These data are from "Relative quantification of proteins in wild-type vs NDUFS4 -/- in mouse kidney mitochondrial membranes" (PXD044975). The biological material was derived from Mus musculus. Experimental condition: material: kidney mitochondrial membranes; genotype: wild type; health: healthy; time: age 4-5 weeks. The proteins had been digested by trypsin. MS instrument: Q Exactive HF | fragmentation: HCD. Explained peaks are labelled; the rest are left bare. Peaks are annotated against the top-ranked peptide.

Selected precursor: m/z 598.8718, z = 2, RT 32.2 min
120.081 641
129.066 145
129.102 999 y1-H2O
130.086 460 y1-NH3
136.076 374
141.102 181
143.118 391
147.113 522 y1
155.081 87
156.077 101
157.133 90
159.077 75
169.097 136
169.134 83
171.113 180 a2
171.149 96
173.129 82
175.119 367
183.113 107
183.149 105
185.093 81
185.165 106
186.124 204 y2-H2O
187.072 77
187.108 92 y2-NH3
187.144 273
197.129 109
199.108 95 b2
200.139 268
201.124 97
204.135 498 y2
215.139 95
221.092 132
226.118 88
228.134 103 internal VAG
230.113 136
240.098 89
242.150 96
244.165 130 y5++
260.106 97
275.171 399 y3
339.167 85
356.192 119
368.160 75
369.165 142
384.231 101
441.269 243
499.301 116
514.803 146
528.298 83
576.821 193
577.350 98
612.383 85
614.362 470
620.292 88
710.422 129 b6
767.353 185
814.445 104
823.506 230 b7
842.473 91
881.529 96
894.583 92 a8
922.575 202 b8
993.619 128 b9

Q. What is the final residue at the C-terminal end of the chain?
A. The residue is lysine (K).

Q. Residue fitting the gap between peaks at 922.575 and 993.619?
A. The spacing of 71.044 matches alanine (A), whose residue mass is 71.037.

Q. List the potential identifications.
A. TPIRLELVAGK
Certainty: 0.99